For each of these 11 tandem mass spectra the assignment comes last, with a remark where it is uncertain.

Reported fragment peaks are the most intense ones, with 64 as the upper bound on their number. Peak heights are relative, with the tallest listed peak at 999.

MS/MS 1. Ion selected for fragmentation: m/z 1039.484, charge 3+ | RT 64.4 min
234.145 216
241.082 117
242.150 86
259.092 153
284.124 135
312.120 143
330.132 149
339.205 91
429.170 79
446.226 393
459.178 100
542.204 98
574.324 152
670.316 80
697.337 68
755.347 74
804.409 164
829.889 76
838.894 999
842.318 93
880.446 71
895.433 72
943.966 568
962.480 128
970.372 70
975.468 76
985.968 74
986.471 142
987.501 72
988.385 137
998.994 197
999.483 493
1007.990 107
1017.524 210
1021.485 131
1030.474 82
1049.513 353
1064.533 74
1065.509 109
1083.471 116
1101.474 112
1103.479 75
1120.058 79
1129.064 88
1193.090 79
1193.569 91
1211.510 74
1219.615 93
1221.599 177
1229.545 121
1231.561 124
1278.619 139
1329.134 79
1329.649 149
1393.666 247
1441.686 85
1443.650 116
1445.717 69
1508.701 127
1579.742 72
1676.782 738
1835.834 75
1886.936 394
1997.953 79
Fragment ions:
234.145,y(2) +SK
446.226,y(4) +PD
574.324,y(5) +K
804.409,y(7) +TE
962.480,y(9) +SA
1049.513,y(10) +S
1219.615,y(12) +GI
1065.509,y(20)(2+)
1193.569,y(23)(2+) +GAQ
1329.649,y(26)(2+) +TNG
330.132,b(3) +EAE
459.178,b(4) +E
312.120,b(3)-H2O
542.204,b(5)-H2O
842.318,b(9)-NH3
970.372,b(10)-NH3
1083.471,b(11)-NH3
1211.510,b(12)-NH3
339.205,internal IQP
Top hit: EAEETNGGAQIQPLP[Oxidation]ADC[Carbamidomethyl]GISSATEKPDSK (speculative); EAEETNGGAQIQP[Oxidation]LPADC[Carbamidomethyl]GISSATEKPDSK (speculative)

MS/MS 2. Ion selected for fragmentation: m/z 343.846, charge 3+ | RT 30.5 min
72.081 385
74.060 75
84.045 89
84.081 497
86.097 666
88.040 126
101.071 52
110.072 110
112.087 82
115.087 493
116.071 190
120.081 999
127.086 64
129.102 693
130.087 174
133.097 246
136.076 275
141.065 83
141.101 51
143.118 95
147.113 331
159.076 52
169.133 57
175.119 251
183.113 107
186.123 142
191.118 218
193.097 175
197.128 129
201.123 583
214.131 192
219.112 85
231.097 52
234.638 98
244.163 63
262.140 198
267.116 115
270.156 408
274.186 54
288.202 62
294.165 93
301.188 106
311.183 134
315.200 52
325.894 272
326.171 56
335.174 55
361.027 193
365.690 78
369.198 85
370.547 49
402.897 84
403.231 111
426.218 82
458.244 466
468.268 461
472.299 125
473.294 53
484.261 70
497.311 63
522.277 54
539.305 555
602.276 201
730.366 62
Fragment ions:
147.113,y(1) +K
74.060,y(1)(2+)
262.140,y(2) +D
602.276,y(5) +GPE[Carbamidomethyl]
730.366,y(6) +K
365.690,y(6)(2+)
129.102,y(1)-H2O
130.087,y(1)-NH3
159.076,a(2)
84.081,Imm-K-NH3
86.097,Imm-L/I
88.040,Imm-D
Top hit: ADIKGPE[Carbamidomethyl]DK (speculative)

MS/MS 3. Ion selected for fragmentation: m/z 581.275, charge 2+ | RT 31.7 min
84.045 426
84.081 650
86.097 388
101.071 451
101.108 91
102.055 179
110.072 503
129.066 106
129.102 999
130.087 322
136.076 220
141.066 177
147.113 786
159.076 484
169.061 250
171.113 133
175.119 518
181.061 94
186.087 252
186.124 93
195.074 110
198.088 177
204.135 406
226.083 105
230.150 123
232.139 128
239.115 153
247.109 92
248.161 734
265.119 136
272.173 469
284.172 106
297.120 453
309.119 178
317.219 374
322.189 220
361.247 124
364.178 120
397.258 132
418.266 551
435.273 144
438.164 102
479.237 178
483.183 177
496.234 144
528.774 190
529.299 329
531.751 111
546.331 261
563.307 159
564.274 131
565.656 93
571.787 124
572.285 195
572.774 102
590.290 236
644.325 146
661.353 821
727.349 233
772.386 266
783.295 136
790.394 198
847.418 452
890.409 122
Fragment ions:
147.113,y(1) +K
248.161,y(2) +T
361.247,y(3) +L
418.266,y(4) +G
546.331,y(5) +Q
661.353,y(6) +D
847.418,y(7) +E[Carbamidomethyl]
129.102,y(1)-H2O
130.087,y(1)-NH3
230.150,y(2)-H2O
529.299,y(5)-NH3
644.325,y(6)-NH3
479.237,y(8)-H2O(2+)
169.061,b(2)-H2O
297.120,b(3)-H2O
483.183,b(4)-H2O
783.295,b(7)-H2O
102.055,a(1)
159.076,a(2)
171.113,internal GL
186.087,internal GQ
84.045,Imm-E-H2O
84.081,Imm-K-NH3
86.097,Imm-L/I
101.071,Imm-Q
101.108,Imm-K
Top hit: EGQE[Carbamidomethyl]DQGLTK (tentative); [Carbamidomethyl]-EGQEDQGLTK (speculative); E[Carbamidomethyl]GQEDQGLTK (speculative)

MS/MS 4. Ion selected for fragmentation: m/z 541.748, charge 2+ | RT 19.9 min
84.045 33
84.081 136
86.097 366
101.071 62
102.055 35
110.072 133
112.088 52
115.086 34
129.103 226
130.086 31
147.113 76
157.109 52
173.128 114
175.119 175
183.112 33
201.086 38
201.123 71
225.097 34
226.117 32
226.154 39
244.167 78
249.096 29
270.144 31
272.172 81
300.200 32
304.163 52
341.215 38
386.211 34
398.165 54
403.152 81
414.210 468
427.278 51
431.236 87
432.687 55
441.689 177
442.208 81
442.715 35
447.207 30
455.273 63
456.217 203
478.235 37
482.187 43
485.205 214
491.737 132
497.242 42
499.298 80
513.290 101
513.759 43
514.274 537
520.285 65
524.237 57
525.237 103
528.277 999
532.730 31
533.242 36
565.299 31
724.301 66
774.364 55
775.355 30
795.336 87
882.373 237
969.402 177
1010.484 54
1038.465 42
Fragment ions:
175.119,y(1) +R
304.163,y(2) +E
724.301,y(6)
795.336,y(7) +A
882.373,y(8) +S
441.689,y(8)(2+)
969.402,y(9) +S
485.205,y(9)(2+)
201.123,b(2) +LS
456.217,b(5) +SAN[Ammonia-loss]
157.109,y(1)-H2O
432.687,y(8)-H2O(2+)
183.112,b(2)-H2O
270.144,b(3)-H2O
173.128,a(2)
533.242,p-NH3(2+)
84.045,Imm-E-H2O
86.097,Imm-L/I
102.055,Imm-E
110.072,Imm-H
112.088,Imm-R-NH3
Top hit: LSSAN[Ammonia-loss]GHEER (fair)

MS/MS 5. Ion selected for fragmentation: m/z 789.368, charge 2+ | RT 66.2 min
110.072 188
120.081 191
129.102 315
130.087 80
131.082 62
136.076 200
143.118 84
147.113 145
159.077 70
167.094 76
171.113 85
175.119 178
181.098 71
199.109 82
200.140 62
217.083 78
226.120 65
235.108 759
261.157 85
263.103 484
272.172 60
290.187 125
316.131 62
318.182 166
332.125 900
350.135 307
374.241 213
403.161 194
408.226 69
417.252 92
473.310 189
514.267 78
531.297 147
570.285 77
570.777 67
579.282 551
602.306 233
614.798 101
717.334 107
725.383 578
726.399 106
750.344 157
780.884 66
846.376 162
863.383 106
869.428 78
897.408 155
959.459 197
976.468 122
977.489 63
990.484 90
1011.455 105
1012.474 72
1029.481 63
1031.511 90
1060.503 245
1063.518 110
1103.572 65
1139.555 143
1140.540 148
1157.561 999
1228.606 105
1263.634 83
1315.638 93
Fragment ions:
147.113,y(1) +K
261.157,y(2) +N
408.226,y(3) +F
602.306,y(4) +H[Carbamidomethyl]
717.334,y(5) +D
846.376,y(6) +E
959.459,y(7) +L
1060.503,y(8) +T
1157.561,y(9) +P
579.282,y(9)(2+)
1228.606,y(10) +A
614.798,y(10)(2+)
1315.638,y(11) +S
263.103,b(2) +DF
350.135,b(3) +S
129.102,y(1)-H2O
130.087,y(1)-NH3
1139.555,y(9)-H2O
1140.540,y(9)-NH3
570.285,y(9)-H2O(2+)
570.777,y(9)-NH3(2+)
332.125,b(3)-H2O
403.161,b(4)-H2O
235.108,a(2)
131.082,internal SA-CO
159.077,internal SA
171.113,internal PT-CO
181.098,internal PT-H2O
199.109,internal PT
750.344,internal PTLEDH[Carbamidomethyl]
110.072,Imm-H
120.081,Imm-F
Top hit: DFSAPTLEDH[Carbamidomethyl]FNK (fair)

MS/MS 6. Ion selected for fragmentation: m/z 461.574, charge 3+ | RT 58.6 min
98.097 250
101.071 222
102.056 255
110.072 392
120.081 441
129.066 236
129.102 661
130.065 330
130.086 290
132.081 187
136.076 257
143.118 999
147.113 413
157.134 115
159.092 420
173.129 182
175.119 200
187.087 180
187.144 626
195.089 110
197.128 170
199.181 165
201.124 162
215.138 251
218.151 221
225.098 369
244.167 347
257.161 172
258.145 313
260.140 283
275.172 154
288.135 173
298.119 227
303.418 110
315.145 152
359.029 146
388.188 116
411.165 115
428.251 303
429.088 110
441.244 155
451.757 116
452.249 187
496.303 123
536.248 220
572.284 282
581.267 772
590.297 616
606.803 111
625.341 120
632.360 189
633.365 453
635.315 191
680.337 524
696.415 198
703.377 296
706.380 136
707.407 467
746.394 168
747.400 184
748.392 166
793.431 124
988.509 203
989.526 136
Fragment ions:
147.113,y(1) +K
275.172,y(2) +Q
590.297,y(4) +EW
703.377,y(5) +L
988.509,y(8) +GEV
635.315,y(10)(2+) +SH[Carbamidomethyl]
201.124,b(2) +IS
581.267,b(5) +H[Carbamidomethyl]GE
680.337,b(6) +V
129.102,y(1)-H2O
130.086,y(1)-NH3
257.161,y(2)-H2O
258.145,y(2)-NH3
572.284,y(4)-H2O
173.129,a(2)
101.071,Imm-Q
102.056,Imm-E
110.072,Imm-H
159.092,Imm-W
Top hit: ISH[Carbamidomethyl]GEVLEWQK (fair); ISHGE[Carbamidomethyl]VLEWQK (speculative)

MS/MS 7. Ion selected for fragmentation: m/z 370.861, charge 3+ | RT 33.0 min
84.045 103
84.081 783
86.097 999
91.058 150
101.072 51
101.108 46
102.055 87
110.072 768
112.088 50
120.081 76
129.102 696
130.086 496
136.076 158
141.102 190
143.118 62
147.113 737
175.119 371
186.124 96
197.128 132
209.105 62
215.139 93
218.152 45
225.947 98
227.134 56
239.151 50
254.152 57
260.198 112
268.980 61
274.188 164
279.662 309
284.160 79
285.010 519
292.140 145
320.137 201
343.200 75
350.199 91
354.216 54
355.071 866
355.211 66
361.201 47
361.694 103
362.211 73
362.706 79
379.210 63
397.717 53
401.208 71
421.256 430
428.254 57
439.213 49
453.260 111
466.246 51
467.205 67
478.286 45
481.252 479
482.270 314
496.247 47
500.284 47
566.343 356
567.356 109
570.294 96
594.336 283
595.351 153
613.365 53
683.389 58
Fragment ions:
147.113,y(1) +K
496.247,y(4) +EGY
379.210,b(3) +HQL
478.286,b(4) +V
401.208,b(7)(2+) +HEG
129.102,y(1)-H2O
130.086,y(1)-NH3
361.201,b(3)-H2O
84.045,Imm-E-H2O
84.081,Imm-K-NH3
86.097,Imm-L/I
101.072,Imm-Q
101.108,Imm-K
102.055,Imm-E
110.072,Imm-H
136.076,Imm-Y
Top hit: HQLVHEGYK (tentative)

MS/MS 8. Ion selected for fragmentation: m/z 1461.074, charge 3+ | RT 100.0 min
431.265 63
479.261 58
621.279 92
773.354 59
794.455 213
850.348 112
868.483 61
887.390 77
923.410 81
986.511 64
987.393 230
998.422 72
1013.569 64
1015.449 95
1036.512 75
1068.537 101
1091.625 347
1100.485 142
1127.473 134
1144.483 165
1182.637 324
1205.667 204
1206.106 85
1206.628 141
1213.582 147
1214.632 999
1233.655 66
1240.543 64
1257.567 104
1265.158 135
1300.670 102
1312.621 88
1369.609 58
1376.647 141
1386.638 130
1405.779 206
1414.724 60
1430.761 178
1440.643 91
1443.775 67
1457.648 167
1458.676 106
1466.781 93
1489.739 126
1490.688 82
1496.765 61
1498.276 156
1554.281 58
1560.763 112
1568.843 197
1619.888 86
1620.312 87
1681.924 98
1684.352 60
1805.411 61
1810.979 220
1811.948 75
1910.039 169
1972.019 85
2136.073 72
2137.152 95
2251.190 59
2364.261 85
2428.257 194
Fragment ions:
621.279,y(5)
850.348,y(7) +ND
987.393,y(8) +H
1100.485,y(9) +L
1213.582,y(10) +L
1376.647,y(11) +Y
1489.739,y(12) +L
1560.763,y(13) +A
1972.019,y(17)
986.511,y(17)(2+)
2428.257,y(21)
1214.632,y(21)(2+)
1265.158,y(22)(2+) +T
1300.670,y(23)(2+) +A
1498.276,y(28)(2+)
773.354,b(6)
887.390,b(7) +N
1015.449,b(8) +Q
1144.483,b(9) +E
1257.567,b(10) +L
1386.638,b(11) +E
1457.648,b(12) +A
923.410,y(8)-CH4SO
1496.765,y(13)-CH4SO
2364.261,y(21)-CH4SO
1182.637,y(21)-CH4SO(2+)
1206.106,y(21)-NH3(2+)
1554.281,y(29)-NH3(2+)
998.422,b(8)-NH3
1127.473,b(9)-NH3
1240.543,b(10)-NH3
1369.609,b(11)-NH3
1440.643,b(12)-NH3
Top hit: LLD[Methyl]QC[Carbamidomethyl]ENQELEAPGGIATPPVYGQLLALYLLHNDM[Oxidation]NNAR (tentative); LLDQC[Carbamidomethyl]E[Methyl]NQELEAPGGIATPPVYGQLLALYLLHNDM[Oxidation]NNAR (speculative)

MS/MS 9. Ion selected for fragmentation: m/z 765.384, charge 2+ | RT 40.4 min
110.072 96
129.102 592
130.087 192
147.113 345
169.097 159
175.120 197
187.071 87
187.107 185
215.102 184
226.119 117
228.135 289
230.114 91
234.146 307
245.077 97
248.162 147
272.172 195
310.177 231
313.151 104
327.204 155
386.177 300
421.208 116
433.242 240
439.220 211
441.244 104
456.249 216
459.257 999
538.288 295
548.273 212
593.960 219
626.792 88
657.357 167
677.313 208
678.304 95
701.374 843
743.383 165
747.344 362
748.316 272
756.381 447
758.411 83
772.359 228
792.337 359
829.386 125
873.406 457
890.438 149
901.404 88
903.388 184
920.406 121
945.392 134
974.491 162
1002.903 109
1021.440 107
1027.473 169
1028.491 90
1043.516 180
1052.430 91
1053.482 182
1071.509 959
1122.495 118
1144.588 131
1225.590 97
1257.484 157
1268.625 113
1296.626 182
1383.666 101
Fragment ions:
147.113,y(1) +K
234.146,y(2) +S
459.257,y(5) +PGA
657.357,y(7) +PT
758.411,y(8) +T
1144.588,y(12)
386.177,b(4)
772.359,b(8)
873.406,b(9) +T
1071.509,b(11) +PT
1225.590,b(13) +PG
1296.626,b(14) +A
1383.666,b(15) +S
129.102,y(1)-H2O
130.087,y(1)-NH3
441.244,y(5)-H2O
1043.516,a(11)
1268.625,a(14)
756.381,p-H2O(2+)
226.119,internal PGA
313.151,internal PGAS
Top hit: RGGDSIGETPTPGASK (good)
Intensity explained: 44%
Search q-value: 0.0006

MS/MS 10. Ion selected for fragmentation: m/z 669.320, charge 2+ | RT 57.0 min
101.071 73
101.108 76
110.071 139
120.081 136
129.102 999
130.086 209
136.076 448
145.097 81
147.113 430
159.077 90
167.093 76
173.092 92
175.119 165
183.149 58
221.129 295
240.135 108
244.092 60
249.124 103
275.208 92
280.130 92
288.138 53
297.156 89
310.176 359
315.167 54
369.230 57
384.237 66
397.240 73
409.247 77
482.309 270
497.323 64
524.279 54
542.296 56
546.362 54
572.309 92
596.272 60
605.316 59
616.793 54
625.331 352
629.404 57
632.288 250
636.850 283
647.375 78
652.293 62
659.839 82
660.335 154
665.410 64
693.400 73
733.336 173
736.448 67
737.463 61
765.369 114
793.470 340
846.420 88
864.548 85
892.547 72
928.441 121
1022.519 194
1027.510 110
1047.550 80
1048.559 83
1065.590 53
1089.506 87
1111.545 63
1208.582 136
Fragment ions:
147.113,y(1) +K
632.288,y(5)
733.336,y(6) +T
846.420,y(7) +L
1089.506,y(9) +DQ
249.124,b(2) +TF
129.102,y(1)-H2O
130.086,y(1)-NH3
221.129,a(2)
101.071,Imm-Q
101.108,Imm-K
120.081,Imm-F
Top hit: TFDQLTPDE[Carbamidomethyl]SK (tentative); TFDQLTPD[Carbamidomethyl]ESK (speculative)

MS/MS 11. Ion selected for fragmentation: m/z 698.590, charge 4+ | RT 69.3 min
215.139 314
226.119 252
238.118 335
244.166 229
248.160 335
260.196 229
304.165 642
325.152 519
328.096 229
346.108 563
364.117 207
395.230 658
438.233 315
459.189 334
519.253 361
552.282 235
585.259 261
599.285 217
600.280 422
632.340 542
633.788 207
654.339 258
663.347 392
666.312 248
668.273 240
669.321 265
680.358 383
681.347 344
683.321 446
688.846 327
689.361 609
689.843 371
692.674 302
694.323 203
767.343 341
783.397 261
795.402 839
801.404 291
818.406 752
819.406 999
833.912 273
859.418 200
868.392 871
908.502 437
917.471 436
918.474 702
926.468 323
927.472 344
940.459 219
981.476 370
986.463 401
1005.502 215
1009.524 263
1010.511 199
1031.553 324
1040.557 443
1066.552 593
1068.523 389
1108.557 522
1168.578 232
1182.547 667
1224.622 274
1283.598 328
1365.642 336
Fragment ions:
600.280,y(5)
986.463,y(9)
585.259,b(10)(2+)
633.788,b(11)(2+) +P
1365.642,b(12) +V
683.321,b(12)(2+)
Top hit: LHMSQHYQSGPVPGTAIN[Deamidated]GTLPLSHM[Oxidation] via the M+1 peak (tentative)

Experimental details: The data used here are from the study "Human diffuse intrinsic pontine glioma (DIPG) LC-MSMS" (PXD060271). organism=Homo sapiens. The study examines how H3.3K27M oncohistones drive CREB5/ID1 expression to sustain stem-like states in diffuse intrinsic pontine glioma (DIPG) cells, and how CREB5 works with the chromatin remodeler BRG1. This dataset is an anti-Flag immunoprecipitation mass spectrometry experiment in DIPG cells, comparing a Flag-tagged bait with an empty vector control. Digestion was done with trypsin. Instrument: Q Exactive HF, HCD.